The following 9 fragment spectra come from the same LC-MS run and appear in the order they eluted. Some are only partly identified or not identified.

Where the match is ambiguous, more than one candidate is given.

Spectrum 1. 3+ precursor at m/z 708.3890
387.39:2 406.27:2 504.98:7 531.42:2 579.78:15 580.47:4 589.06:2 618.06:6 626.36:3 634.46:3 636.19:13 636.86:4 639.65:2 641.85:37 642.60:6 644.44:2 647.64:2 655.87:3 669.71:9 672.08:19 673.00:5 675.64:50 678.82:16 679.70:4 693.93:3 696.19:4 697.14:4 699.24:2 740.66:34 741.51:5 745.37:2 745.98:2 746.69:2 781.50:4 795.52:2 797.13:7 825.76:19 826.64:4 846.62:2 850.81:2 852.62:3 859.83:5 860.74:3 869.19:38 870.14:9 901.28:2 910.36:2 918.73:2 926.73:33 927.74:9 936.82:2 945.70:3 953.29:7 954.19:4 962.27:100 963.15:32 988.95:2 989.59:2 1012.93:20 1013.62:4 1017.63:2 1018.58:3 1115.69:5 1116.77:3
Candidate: VTADSGIHARPATVLVQ[Deamidated]TASK
Certainty: very likely
Precursor neutral mass: 2122.145 Da
What each peak is: 504.98 -> b10²⁺, 531.42 -> b6, 579.78 -> b12-H2O²⁺ or y17³⁺, 589.06 -> b12²⁺, 626.36 -> b7-H2O, 634.46 -> y6, 636.19 -> y12²⁺ or y19-NH3³⁺, 641.85 -> y19³⁺, 669.71 -> y20-H2O³⁺ or y20-NH3³⁺, 672.08 -> y13²⁺, 675.64 -> y20³⁺, 740.66 -> y14²⁺, 781.50 -> b8, 797.13 -> y15²⁺, 825.76 -> y16²⁺, 869.19 -> y17²⁺, 926.73 -> y18²⁺, 945.70 -> b19²⁺, 962.27 -> y19²⁺, 1012.93 -> y20²⁺, 1018.58 -> y10, 1115.69 -> y11, 1116.77 -> y11 isotope

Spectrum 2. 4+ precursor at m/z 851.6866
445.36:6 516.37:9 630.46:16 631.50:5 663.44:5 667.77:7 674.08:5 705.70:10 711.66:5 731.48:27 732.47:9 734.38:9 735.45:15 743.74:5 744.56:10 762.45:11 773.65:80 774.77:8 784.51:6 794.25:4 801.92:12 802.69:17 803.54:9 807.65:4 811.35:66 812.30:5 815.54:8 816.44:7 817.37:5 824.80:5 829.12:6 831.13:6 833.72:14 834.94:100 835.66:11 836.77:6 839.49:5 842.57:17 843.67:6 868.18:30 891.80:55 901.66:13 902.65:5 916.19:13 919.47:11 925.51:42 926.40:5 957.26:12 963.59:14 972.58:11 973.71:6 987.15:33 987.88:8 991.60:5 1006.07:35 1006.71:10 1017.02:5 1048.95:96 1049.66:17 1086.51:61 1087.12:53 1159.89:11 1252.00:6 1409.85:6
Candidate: RAGYTAVISHRSGETEDSTIADIAVATNAGQIK with an M+1 precursor
Certainty: very likely
Precursor neutral mass: 3402.717 Da (M+1 peak)
What each peak is: 445.36 -> y4, 516.37 -> y5, 630.46 -> y6, 631.50 -> y6 isotope, 731.48 -> y7, 732.47 -> y7 isotope, 735.45 -> b21³⁺, 773.65 -> b22³⁺, 784.51 -> y8-H2O, 794.25 -> b15²⁺, 802.69 -> y8, 803.54 -> y8 isotope, 811.35 -> b23³⁺, 815.54 -> b8-NH3, 834.94 -> b24³⁺, 835.66 -> y17-H2O²⁺, 868.18 -> b25³⁺, 891.80 -> b26³⁺, 901.66 -> y9, 916.19 -> b17²⁺, 919.47 -> b9, 925.51 -> b27³⁺, 963.59 -> b28³⁺, 972.58 -> y10, 973.71 -> y10 isotope, 987.15 -> b29³⁺, 1006.07 -> b30³⁺, 1048.95 -> b31³⁺, 1086.51 -> b32³⁺, 1087.12 -> y22-H2O²⁺, 1159.89 -> b22²⁺, 1252.00 -> b24²⁺

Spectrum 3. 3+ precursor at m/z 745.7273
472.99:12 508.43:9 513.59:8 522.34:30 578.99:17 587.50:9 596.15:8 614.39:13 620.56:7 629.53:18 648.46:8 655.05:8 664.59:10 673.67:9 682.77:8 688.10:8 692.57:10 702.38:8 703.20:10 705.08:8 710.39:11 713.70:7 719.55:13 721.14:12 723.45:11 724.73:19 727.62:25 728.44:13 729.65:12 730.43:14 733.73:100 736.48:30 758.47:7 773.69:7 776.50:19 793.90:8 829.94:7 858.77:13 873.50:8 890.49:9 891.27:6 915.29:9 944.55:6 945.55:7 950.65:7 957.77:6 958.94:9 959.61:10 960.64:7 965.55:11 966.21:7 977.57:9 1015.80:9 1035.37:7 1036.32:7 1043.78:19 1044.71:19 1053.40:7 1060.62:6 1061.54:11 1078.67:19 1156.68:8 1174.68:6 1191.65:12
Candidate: AVIERFNNVLTSNGAEITGTK with an M+1 precursor
Certainty: very likely
Precursor neutral mass: 2234.160 Da (M+1 peak)
What each peak is: 472.99 -> b8²⁺, 522.34 -> b9²⁺, 578.99 -> b10²⁺, 620.56 -> b11-H2O²⁺, 629.53 -> b11²⁺, 648.46 -> y6, 703.20 -> y14²⁺, 719.55 -> y7, 776.50 -> y8, 858.77 -> b16²⁺, 873.50 -> y9-NH3, 890.49 -> y9, 915.29 -> b17²⁺, 944.55 -> b8, 959.61 -> y10-H2O, 960.64 -> y10-H2O isotope, 965.55 -> b18²⁺, 977.57 -> y10, 1043.78 -> b9, 1044.71 -> b20²⁺, 1060.62 -> y11-H2O, 1078.67 -> y11, 1156.68 -> b10, 1174.68 -> y12-NH3, 1191.65 -> y12

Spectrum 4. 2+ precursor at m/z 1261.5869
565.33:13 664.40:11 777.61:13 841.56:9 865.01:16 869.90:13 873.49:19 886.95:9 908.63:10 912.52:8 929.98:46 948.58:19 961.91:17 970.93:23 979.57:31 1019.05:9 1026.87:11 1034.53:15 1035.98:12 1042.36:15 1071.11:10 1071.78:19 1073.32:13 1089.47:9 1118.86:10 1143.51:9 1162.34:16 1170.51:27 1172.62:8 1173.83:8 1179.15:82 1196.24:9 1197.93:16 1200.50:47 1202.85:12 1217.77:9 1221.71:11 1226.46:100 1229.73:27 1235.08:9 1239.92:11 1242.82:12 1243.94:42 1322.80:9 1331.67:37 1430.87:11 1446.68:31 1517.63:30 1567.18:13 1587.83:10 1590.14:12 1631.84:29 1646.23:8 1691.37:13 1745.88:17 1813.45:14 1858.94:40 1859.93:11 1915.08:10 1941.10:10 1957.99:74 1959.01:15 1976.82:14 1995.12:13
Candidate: SAIANAEHNYEMDANNLVISQAF
Certainty: near certain
Precursor neutral mass: 2521.159 Da
What each peak is: 565.33 -> y5, 664.40 -> y6, 777.61 -> y7, 908.63 -> b9, 929.98 -> b17²⁺, 979.57 -> b18²⁺, 1172.62 -> a11, 1179.15 -> b22²⁺, 1200.50 -> b11, 1322.80 -> y12, 1331.67 -> b12, 1446.68 -> b13, 1517.63 -> b14, 1631.84 -> b15, 1745.88 -> b16, 1858.94 -> b17, 1859.93 -> b17 isotope, 1957.99 -> b18, 1959.01 -> b18 isotope, 1995.12 -> y17

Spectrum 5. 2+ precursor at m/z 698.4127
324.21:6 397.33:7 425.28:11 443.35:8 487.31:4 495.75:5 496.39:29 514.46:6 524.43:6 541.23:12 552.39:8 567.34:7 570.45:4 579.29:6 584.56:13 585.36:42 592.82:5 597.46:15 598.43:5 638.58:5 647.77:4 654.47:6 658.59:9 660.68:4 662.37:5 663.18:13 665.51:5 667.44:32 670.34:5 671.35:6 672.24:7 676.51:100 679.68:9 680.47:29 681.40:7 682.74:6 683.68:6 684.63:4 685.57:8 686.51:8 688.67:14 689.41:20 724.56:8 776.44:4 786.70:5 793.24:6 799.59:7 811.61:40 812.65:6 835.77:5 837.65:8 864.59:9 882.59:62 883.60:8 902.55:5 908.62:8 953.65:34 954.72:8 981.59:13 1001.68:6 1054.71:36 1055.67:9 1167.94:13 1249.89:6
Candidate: [Delta:H(2)C(2)]-TTLTAAITTVLHK
Certainty: likely
Precursor neutral mass: 1394.811 Da
What each peak is: 324.21 -> b3-H2O, 397.33 -> y3, 425.28 -> b4-H2O, 443.35 -> b4, 496.39 -> y4 or b5-H2O, 514.46 -> b5, 567.34 -> b6-H2O, 584.56 -> y11²⁺, 585.36 -> b6, 597.46 -> y5, 598.43 -> y5 isotope, 680.47 -> b7-H2O or y6-H2O, 689.41 -> precursor-H2O²⁺, 799.59 -> b8, 811.61 -> y7, 812.65 -> y7 isotope, 864.59 -> y8-H2O, 882.59 -> y8, 883.60 -> y8 isotope, 953.65 -> y9, 954.72 -> y9 isotope, 981.59 -> b10-H2O, 1054.71 -> y10, 1055.67 -> y10 isotope, 1167.94 -> y11, 1249.89 -> b12

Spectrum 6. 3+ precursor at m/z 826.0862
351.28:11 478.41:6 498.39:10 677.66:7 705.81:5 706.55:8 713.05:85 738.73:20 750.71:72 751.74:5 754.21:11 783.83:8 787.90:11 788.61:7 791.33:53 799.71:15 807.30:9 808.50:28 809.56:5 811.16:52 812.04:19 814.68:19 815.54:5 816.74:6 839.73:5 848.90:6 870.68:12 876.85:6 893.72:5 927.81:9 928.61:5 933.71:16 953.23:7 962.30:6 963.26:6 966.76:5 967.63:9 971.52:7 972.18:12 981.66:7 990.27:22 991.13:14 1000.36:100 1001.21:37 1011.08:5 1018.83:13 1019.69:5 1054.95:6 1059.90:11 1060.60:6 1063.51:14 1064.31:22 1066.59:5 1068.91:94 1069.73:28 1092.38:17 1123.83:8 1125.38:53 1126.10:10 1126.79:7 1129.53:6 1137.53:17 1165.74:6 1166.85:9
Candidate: not identified
Precursor neutral mass: 2475.237 Da

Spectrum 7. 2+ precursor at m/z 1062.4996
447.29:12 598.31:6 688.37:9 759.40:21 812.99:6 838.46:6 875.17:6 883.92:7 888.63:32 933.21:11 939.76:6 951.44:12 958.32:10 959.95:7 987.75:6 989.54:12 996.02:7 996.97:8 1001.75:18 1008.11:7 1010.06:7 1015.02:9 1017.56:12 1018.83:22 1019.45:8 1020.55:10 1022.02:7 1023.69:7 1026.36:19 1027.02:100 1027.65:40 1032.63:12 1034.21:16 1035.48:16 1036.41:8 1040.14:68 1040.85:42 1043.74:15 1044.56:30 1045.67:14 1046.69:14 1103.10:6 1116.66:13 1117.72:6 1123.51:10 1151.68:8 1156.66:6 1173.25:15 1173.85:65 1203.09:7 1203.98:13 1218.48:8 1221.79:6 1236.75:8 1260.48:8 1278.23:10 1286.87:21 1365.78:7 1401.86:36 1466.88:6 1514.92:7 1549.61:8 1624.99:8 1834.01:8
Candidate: unidentified
Precursor neutral mass: 2122.985 Da

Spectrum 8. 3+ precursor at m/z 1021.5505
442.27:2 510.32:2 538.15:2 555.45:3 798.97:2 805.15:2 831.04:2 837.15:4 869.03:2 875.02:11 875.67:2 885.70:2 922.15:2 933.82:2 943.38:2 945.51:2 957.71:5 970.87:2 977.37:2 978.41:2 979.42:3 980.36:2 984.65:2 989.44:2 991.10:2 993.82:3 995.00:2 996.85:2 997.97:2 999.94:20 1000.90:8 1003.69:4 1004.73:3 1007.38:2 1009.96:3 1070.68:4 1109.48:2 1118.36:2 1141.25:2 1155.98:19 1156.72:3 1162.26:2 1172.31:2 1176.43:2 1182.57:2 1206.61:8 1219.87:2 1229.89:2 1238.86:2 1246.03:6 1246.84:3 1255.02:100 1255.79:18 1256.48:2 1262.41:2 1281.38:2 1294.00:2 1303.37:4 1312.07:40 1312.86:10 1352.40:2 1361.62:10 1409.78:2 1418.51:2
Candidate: IDIVNPTPQTVDALMRLDLPSGVDIEIK
Certainty: very likely
Precursor neutral mass: 3061.630 Da
What each peak is: 555.45 -> b5, 875.02 -> y24³⁺, 885.70 -> y16²⁺, 943.38 -> y17²⁺, 957.71 -> y9, 1070.68 -> y10, 1155.98 -> y21²⁺, 1255.02 -> y23²⁺, 1312.07 -> y24²⁺, 1361.62 -> y25²⁺

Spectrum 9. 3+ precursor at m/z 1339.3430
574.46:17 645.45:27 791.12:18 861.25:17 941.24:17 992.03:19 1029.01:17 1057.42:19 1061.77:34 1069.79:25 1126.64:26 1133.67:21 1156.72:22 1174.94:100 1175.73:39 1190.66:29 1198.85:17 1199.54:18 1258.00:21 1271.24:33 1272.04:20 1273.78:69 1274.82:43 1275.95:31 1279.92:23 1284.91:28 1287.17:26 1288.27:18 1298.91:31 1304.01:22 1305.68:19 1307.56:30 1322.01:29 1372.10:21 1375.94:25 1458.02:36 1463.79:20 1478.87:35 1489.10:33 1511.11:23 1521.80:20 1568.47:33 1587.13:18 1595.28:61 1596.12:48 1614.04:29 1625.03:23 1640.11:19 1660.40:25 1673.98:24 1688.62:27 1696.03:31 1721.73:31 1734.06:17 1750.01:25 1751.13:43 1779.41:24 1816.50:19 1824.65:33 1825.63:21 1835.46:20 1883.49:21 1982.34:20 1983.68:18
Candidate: VIGVGGGGN[Deamidated]N[Deamidated]AVNRMIENEVQGVEYIAVNTDAQALNLSK
Certainty: long shot
Could also be: VIGVGGGGNNAVN[Deamidated]RMIEN[Deamidated]EVQGVEYIAVNTDAQALNLSK (long shot); VIGVGGGGNN[Deamidated]AVN[Deamidated]RMIENEVQGVEYIAVNTDAQALNLSK (long shot); VIGVGGGGNN[Deamidated]AVNRMIEN[Deamidated]EVQGVEYIAVNTDAQALNLSK (long shot)
Precursor neutral mass: 4015.007 Da
What each peak is for the leading candidate: 574.46 -> y5, 645.45 -> y6, 992.03 -> b20²⁺, 1156.72 -> y11-H2O, 1174.94 -> y11, 1198.85 -> b24²⁺, 1271.24 -> b25-H2O²⁺, 1273.78 -> y12, 1274.82 -> y12 isotope, 1458.02 -> y14, 1478.87 -> b29²⁺, 1587.13 -> b31²⁺, 1595.28 -> y29²⁺, 1721.73 -> b34²⁺, 1750.01 -> y16, 1824.65 -> y35²⁺, 1835.46 -> b36²⁺

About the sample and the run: The specimen is from Bacillus subtilis subsp. subtilis str. 168. The peptides come from proteins digested with trypsin. Which fragmentation method? CID. Fragments were measured at unit resolution, so match them within 0.5 m/z.